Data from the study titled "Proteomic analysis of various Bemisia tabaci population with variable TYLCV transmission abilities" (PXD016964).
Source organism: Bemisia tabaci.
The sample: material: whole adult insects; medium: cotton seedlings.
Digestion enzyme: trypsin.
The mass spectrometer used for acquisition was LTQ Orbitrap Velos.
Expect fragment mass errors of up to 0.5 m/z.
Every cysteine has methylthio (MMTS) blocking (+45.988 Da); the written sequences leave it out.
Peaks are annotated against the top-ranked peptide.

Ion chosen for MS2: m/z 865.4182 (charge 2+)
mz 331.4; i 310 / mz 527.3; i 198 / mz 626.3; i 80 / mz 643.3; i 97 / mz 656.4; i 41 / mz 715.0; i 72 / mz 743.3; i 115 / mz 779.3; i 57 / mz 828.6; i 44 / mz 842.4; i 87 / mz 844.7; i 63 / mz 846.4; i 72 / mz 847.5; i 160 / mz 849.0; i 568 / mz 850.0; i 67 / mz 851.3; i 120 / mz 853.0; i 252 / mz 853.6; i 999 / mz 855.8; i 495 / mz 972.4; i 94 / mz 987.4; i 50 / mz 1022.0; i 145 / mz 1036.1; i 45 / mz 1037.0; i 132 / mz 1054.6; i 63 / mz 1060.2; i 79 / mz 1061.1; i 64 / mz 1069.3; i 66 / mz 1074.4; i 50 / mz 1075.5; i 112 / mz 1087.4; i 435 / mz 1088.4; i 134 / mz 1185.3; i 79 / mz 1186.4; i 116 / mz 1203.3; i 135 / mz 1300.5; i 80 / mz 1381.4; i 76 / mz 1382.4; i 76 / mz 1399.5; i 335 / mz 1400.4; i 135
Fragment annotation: 527.3 y5 | 626.3 b6-NH3 | 643.3 b6 | 656.4 y6 | 715.0 y13²⁺ | 743.3 y7 | 779.3 y14²⁺ | 972.4 y9 | 987.4 b9 | 1069.3 y10-H2O | 1074.4 b10 | 1087.4 y10 | 1088.4 y10 isotope | 1185.3 b11-H2O | 1186.4 y11 or b11-NH3 | 1203.3 b11 | 1381.4 b13-H2O | 1399.5 b13 | 1400.4 b13 isotope
Best hit: TAEQNVDTQSEPVPSK, 99%
Theoretical neutral mass: 1728.8166 Da | From protein: PDZ domain-containing protein (BEMITA_LOCUS6348, A0A9P0A9Y2) | Neutral mass: 1728.822 Da